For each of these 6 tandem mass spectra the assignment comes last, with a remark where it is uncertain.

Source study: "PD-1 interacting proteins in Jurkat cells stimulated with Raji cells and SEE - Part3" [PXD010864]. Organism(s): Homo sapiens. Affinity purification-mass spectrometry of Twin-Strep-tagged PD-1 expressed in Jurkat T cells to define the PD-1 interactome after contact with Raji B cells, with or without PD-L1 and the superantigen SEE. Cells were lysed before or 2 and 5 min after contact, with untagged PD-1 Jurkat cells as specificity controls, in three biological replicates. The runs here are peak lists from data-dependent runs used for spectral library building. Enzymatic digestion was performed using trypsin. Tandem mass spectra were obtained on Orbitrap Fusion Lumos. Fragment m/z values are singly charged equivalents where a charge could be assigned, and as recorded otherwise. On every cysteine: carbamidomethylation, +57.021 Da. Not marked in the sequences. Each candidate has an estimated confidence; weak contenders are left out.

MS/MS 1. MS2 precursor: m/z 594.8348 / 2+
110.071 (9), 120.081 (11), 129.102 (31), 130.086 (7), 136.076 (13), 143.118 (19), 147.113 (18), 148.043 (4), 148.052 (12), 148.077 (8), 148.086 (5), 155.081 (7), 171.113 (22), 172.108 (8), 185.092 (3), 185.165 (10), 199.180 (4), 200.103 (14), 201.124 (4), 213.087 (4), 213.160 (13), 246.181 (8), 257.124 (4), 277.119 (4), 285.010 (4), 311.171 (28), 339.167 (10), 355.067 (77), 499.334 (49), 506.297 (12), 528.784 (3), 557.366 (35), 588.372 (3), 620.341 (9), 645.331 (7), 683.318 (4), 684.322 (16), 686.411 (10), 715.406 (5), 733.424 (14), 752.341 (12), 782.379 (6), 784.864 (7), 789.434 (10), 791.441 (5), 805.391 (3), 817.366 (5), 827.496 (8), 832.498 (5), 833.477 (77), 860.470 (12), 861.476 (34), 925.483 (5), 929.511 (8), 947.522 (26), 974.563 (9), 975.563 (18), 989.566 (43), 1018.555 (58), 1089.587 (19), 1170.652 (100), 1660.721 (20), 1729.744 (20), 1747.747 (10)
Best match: VAAS[Formyl]VLNPYVK (good)
Formula: C55H89N13O16
Precursor mass error: +0.0 ppm
Protein match: ATP synthase peripheral stalk subunit OSCP, mitochondrial (ATP5PO, P48047)
Protein's organism: Homo sapiens
Order not shown by the fragments: P8-Y9
Peak annotations: 1018.555 y9; 129.102 y1-H2O; 947.522 y8; 171.113 b2; 1089.587 y10; 143.118 a2; 147.113 y1; 733.424 y6; 136.076 Imm-Y; 506.297 y4; 339.167 b4-H2O; 620.341 y5; 929.511 y8-H2O; 246.181 y2; 130.086 y1-NH3; 832.498 y7; 925.483 b9-H2O

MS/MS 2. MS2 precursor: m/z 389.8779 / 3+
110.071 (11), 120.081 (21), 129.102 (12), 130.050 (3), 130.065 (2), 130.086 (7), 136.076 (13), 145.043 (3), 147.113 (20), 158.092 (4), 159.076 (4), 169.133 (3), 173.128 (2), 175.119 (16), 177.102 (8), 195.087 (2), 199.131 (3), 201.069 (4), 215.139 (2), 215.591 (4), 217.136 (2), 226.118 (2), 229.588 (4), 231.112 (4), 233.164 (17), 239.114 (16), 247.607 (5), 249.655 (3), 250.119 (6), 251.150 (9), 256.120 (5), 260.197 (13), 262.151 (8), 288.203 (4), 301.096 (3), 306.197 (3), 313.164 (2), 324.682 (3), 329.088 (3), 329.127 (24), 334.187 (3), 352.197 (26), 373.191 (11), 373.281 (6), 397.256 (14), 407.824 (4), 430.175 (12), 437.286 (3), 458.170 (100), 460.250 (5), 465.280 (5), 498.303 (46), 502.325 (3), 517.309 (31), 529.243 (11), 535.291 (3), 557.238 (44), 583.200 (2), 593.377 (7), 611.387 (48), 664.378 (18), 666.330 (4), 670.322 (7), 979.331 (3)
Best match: M[Oxidation]AQE[Dehydrated]VLTHLK (tentative)
Peak annotations: 458.170 b4; 611.387 y5; 498.303 y4; 557.238 b5; 352.197 int LTH; 329.127 b3-H2O; 147.113 y1; 239.114 int TH; 397.256 y3; 260.197 y2; 430.175 a4; 129.102 y1-H2O; 529.243 a5; 110.071 Imm-H; 251.150 int HL; 130.086 y1-NH3; 670.322 b6; 593.377 y5-H2O; 465.280 int LTHL; 201.069 b2-H2O; 199.131 y3^2; 306.197 y5^2; 249.655 y4^2; 334.187 int LTH-H2O; 215.139 int LT

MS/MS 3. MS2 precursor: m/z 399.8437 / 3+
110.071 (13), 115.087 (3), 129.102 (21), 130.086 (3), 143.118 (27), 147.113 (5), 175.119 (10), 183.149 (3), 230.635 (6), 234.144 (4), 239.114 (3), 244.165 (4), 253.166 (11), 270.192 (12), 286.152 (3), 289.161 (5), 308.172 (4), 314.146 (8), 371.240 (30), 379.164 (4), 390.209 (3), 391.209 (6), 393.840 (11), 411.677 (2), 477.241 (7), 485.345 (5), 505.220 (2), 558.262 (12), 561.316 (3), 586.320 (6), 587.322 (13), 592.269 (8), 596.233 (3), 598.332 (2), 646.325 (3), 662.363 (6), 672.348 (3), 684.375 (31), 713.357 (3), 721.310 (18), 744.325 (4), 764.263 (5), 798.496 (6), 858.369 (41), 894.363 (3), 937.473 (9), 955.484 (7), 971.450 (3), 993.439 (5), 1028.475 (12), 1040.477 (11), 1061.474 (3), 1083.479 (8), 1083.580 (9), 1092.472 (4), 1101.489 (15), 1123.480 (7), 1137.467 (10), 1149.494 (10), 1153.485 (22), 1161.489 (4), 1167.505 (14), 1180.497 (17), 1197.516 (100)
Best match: STLPDADRER with a calcium ion in place of two protons (+37.947 Da) (unlocalised) (tentative)
Peak annotations: 1197.516 precursor; 558.262 y4-NH3; 393.840 precursor-H2O^3; 175.119 y1; 230.635 y3^2; 1092.472 y9-H2O; 646.325 y5; 286.152 y2-H2O; 894.363 b8; 505.220 y8^2

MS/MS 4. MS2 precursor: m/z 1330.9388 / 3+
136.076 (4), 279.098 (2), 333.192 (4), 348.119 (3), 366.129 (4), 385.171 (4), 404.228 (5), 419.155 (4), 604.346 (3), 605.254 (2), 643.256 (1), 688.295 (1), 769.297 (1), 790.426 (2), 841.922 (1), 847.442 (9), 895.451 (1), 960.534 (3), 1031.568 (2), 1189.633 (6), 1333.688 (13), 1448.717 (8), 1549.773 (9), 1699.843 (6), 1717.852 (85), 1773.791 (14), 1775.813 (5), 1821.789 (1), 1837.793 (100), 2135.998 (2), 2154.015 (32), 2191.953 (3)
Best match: VYYSYSTKTSTYEYTDIPFHNQYFHISMLDYN (speculative)
Peak annotations: 1837.793 b15; 2154.015 y17; 136.076 Imm-Y; 2135.998 y17-H2O; 279.098 y2-NH3

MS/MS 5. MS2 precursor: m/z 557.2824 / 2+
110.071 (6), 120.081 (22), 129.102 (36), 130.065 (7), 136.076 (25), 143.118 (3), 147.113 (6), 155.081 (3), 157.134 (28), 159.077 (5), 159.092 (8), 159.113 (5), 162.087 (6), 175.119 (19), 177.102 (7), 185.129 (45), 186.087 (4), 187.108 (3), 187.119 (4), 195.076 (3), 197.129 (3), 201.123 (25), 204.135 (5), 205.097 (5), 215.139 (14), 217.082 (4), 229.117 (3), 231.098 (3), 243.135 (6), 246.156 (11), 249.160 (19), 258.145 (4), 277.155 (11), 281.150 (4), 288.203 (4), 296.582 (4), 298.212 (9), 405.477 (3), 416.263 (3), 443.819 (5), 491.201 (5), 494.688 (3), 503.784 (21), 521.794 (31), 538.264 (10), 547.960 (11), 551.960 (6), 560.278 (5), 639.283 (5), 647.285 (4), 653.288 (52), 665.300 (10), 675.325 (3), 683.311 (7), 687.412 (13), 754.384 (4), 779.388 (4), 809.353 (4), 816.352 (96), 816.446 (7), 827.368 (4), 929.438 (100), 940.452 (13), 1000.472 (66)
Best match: IALYDYEAR (firm)
Formula: C51H76N12O16
Precursor mass error: +0.0 ppm
Protein match: Tyrosine-protein kinase Fgr (FGR, P09769)
Protein's organism: Homo sapiens
Peptide ends: one end was not made by the enzyme
Order not shown by the fragments: Y6-E7
Peak annotations: 929.438 y7; 816.352 y6; 1000.472 y8; 653.288 y5; 185.129 b2; 157.134 a2; 136.076 Imm-Y; 249.160 int LY-CO; 175.119 y1; 246.156 y2; 277.155 int LY; 538.264 y4; 298.212 b3

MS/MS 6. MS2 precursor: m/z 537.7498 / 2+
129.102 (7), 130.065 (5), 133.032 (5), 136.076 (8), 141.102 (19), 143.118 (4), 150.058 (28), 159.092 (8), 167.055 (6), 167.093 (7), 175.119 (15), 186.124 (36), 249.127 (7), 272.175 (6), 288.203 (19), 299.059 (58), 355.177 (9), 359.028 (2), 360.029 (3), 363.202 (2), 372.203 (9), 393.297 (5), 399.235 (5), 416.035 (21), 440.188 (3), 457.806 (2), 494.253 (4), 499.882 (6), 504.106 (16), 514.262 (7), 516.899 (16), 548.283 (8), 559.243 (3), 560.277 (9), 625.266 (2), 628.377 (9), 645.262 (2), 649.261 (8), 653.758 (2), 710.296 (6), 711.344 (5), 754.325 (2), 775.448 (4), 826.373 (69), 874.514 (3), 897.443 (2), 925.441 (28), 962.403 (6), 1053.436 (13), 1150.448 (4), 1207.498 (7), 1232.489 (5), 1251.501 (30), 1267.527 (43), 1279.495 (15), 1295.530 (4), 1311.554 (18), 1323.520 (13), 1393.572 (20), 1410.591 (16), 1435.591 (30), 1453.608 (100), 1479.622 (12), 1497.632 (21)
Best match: KAYGGAYDVM (firm)
Formula: C48H71N11O15S
Precursor mass error: -0.1 ppm
Protein match: Propionyl-CoA carboxylase beta chain, mitochondrial (PCCB, P05166)
Protein's organism: Homo sapiens
Peptide ends: one end was not made by the enzyme
Order not shown by the fragments: K1-Y3, G4-A6
Peak annotations: 826.373 b8; 925.441 b9; 150.058 y1; 548.283 b6; 136.076 Imm-Y; 249.127 y2; 711.344 b7; 363.202 b3; 897.443 a9